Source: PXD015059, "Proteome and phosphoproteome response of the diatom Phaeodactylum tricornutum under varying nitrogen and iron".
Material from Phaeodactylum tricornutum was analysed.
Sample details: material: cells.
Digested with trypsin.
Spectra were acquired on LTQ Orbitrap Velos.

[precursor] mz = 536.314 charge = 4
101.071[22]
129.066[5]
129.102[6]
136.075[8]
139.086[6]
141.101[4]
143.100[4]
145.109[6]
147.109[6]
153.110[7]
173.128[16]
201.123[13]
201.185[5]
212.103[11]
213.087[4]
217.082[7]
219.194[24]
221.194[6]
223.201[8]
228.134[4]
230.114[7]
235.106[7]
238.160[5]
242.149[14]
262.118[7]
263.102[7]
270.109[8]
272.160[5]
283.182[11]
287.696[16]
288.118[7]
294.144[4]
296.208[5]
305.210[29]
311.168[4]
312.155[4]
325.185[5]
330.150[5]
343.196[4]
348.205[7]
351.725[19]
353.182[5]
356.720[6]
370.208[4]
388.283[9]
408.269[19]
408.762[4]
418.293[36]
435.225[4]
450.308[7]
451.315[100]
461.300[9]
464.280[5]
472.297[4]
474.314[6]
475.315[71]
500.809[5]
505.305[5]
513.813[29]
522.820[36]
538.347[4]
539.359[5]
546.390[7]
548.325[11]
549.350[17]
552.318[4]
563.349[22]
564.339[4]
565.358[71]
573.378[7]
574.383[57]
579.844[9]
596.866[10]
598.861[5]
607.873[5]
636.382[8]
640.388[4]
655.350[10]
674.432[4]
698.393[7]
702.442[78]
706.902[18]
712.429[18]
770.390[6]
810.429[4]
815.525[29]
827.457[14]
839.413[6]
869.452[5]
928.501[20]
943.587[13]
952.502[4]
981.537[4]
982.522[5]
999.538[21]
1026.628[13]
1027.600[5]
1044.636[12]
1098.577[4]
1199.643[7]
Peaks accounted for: y1 at 451.315, y2 at 565.358, y2^2+ at 283.182, y3 at 712.429, y3^2+ at 356.720, y4 at 827.457, y5 at 928.501, y6 at 999.538, y8 at 1199.643, b1 at 418.293, b2 at 475.315, b3 at 574.383, b4 at 702.442, b5 at 815.525, b6 at 943.587, b7 at 1044.636, y2-17 at 548.325, y3-17^2+ at 348.205, y4-17 at 810.429, y6-18 at 981.537, y6-17 at 982.522, y9-18^2+ at 655.350, b7-18 at 1026.628, b7-17 at 1027.600, a3 at 546.390, TV-28 internal at 173.128, TV internal at 201.123, QT-18 internal at 212.103, TD internal at 217.082, VQ internal at 228.134, QT internal at 230.114, DF-28 internal at 235.106, QL internal at 242.149, FN internal at 262.118, DF internal at 263.102, ATD-18 internal at 270.109, TVA internal at 272.160, ATD internal at 288.118, LQT-18 internal at 325.185, LQT internal at 343.196, QLQ internal at 370.208, imm. Q at 101.071, whole tag at 305.210
Peptide matches:
1) (itraq8)-LGVQLQTVATDFNK(itraq8), 0.99
Formula: C82[13C]14H160N24[15N]2O28
Intensity explained: 63%
Cleavages seen: 13 of 13
From protein: Proteasome subunit beta (PHATRDRAFT_30003, B7G8Z3)
Taxon: Phaeodactylum tricornutum
Stretches of unproven order: none